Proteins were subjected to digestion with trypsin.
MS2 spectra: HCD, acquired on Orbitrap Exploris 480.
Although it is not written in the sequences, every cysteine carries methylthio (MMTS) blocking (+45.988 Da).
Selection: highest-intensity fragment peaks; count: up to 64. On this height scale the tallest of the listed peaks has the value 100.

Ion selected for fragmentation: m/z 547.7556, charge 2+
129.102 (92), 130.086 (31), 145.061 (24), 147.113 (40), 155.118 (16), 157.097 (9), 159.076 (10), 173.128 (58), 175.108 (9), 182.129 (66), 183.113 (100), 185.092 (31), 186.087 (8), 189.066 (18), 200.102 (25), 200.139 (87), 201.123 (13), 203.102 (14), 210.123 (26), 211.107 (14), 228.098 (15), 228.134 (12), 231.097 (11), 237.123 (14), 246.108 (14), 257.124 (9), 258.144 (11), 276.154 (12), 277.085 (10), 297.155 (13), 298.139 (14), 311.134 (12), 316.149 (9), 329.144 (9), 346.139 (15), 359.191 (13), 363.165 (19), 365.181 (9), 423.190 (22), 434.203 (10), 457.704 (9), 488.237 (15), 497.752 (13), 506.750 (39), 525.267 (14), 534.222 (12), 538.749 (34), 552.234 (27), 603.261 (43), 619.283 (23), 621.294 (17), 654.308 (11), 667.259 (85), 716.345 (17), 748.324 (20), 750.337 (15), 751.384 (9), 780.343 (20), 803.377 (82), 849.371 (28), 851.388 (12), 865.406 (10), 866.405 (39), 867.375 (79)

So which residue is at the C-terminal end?
K (lysine).

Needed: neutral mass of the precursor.
1093.497 Da, where the mass equals 2 times (m/z − 1.00728).

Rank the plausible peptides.
QVSLDEM[Oxidation]EK (confidence 99%)

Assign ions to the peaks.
{"129.10": "y1-18", "130.09": "y1-17", "147.11": "y1", "200.14": "a2", "210.12": "b2-18", "211.11": "b2-17", "228.13": "b2", "258.14": "y2-18", "276.15": "y2", "297.16": "b3-18", "298.14": "b3-17", "316.15": "internal SLD", "359.19": "y3-64", "423.19": "y3", "488.24": "y4-64", "525.27": "b5-18", "534.22": "y4-18", "538.75": "p-18^2", "552.23": "y4", "603.26": "y5-64", "654.31": "b6-18", "667.26": "y5", "716.35": "y6-64", "780.34": "y6", "803.38": "y7-64", "849.37": "y7-18", "867.38": "y7"}

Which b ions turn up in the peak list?
b2.